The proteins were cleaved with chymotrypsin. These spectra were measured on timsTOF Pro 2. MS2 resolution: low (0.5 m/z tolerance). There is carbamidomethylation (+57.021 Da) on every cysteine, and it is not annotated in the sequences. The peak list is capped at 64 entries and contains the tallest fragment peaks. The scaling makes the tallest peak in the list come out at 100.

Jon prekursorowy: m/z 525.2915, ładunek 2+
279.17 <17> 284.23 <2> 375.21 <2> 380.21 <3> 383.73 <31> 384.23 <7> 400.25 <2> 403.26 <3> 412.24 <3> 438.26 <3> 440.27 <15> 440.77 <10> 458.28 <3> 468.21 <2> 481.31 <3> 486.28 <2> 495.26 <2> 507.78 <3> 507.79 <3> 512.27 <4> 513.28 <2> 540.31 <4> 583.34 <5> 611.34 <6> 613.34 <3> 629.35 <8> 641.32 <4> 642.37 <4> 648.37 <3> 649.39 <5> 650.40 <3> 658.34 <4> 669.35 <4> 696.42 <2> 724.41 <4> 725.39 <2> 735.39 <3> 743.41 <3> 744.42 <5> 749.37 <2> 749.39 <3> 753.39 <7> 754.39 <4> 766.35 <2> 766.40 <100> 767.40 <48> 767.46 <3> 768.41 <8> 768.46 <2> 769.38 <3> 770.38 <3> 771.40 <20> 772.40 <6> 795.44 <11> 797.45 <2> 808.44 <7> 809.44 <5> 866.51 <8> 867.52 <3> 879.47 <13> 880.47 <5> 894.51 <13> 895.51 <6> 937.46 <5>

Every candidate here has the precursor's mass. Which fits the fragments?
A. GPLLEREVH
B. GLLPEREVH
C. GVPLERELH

Candidate B. Matched b and y ion counts: 6 for A, 10 for B and 1 for C.

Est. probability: 99%
Interpreted peaks:
284.23	b3
383.73	y6++
384.23	y3
440.27	y7++
540.31	y4
648.37	b6-H2O
649.39	b6-NH3
669.35	y5
749.39	y6-NH3
766.40	y6
767.40	y6 isotope
795.44	b7
879.47	y7
880.47	y7 isotope
894.51	b8
895.51	b8 isotope